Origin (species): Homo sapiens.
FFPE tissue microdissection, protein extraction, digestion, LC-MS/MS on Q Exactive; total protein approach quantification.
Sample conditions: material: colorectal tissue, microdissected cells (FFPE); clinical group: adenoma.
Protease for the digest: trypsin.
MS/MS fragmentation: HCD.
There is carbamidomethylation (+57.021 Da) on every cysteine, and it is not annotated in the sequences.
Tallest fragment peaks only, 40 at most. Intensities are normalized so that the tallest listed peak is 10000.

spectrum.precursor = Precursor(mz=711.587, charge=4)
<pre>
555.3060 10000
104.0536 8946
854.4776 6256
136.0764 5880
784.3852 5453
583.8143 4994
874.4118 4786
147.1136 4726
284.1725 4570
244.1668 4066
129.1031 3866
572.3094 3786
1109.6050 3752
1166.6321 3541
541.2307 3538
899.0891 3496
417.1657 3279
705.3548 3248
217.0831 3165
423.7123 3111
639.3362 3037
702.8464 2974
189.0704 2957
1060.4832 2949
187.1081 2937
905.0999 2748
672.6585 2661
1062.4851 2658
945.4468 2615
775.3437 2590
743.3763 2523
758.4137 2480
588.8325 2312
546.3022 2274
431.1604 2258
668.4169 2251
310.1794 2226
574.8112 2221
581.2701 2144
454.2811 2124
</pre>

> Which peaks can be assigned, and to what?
{"147.1136": "y1", "284.1725": "y2", "454.2811": "y4", "668.4169": "y6", "854.4776": "y8", "1109.6050": "y11", "555.3060": "y11^2+", "1166.6321": "y12", "583.8143": "y12^2+", "705.3548": "y14^2+", "189.0704": "b2", "775.3437": "b7", "874.4118": "b8", "945.4468": "b9", "1060.4832": "b10", "581.2701": "b11^2+", "129.1031": "y1-H2O", "546.3022": "y11-H2O^2+", "574.8112": "y12-H2O^2+", "639.3362": "y13-NH3^2+", "217.0831": "internal DT", "417.1657": "internal GEET", "104.0536": "imm(M)"}

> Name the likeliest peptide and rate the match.
MGEETRAVADTGSEDQGPGTGELTAVHK
Estimated confidence: very strong, 99%

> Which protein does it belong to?
Zinc fingers and homeoboxes protein 3 (ZHX3, Q9H4I2), residues 887 to 914.

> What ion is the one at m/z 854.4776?
The peak at m/z 854.4776 is assigned to y8, which represents the last 8 residues (GELTAVHK), charge 1+.

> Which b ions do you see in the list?
b2, b7, b8, b9, b10 and b11.